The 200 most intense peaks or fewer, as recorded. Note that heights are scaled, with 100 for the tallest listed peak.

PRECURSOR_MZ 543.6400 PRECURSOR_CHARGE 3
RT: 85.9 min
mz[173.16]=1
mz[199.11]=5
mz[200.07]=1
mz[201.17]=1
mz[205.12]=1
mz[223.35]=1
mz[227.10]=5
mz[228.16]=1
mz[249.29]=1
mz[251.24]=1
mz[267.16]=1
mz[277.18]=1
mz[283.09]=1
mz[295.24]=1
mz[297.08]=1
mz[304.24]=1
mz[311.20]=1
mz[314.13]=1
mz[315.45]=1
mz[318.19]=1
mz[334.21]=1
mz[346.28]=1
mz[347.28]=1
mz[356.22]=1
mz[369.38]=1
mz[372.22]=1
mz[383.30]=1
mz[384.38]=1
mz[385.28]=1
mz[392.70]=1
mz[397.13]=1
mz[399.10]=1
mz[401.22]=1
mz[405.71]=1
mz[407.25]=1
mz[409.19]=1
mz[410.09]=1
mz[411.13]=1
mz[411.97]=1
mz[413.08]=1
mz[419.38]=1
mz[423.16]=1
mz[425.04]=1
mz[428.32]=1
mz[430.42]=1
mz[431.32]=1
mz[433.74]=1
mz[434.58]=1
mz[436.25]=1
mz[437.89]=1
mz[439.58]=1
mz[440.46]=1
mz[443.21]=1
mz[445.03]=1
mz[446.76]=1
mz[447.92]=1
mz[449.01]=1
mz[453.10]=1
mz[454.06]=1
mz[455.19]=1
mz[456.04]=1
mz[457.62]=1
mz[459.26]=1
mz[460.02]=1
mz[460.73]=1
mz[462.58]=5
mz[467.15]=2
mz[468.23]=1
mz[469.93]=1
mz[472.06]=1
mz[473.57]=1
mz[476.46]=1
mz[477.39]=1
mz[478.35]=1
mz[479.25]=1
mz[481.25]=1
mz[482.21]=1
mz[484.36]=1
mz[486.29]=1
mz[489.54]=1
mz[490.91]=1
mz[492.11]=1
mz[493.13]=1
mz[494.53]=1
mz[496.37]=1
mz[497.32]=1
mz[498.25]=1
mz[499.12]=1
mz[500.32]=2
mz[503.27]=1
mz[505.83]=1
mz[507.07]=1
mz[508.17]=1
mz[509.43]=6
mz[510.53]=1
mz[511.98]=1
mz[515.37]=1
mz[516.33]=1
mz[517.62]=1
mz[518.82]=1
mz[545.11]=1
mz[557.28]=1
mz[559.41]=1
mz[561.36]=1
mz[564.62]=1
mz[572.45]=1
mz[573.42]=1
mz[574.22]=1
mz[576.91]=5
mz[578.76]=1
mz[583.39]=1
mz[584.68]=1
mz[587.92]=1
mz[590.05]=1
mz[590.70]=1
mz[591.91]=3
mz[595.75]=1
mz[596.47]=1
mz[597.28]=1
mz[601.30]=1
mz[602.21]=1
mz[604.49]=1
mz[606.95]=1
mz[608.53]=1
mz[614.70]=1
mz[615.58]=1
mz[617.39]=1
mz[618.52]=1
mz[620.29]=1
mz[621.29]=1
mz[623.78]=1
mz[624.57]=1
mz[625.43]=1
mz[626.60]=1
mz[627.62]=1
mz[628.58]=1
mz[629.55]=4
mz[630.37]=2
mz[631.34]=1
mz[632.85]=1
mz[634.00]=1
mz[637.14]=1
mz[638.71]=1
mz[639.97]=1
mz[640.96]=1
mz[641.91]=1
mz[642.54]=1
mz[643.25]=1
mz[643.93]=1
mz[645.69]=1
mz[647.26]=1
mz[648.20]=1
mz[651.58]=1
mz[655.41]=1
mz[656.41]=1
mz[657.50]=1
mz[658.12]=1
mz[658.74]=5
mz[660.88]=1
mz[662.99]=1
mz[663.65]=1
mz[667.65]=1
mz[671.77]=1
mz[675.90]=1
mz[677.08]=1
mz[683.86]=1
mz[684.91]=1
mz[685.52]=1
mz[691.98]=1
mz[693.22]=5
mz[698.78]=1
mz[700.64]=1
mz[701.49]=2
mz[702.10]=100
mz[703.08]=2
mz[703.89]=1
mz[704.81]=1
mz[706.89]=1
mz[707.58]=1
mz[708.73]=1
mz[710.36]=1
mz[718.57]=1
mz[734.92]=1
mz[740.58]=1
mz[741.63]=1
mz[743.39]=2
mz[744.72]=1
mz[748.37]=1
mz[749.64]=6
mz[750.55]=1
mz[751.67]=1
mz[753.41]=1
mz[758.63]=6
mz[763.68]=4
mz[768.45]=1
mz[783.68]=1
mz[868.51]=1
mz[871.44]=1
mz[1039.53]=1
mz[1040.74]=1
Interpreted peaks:
y5+: 743.39
y9++: 576.91
y10++: 658.74
y11++: 702.10
b2+: 227.10
y12-H2O++: 749.64
a2+: 199.11
Hits:
* LLSYIPAKLYYRE	secure
Modifications: none | Calculated mass: 1627.8974 Da | Share of listed intensity explained: 51% | Protein: Ribosomal RNA-processing protein 14-N (rrp14n, O14279) | Neutral mass: 1627.898 Da | Order taken from the database: I5-K8, L9-E13

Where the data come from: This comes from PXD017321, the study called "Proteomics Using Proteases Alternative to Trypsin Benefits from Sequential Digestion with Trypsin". Sample: Schizosaccharomyces pombe OY26. Precursors were fragmented using CID; instrument: LTQ Orbitrap Elite. Fragment tolerance: 0.5 m/z.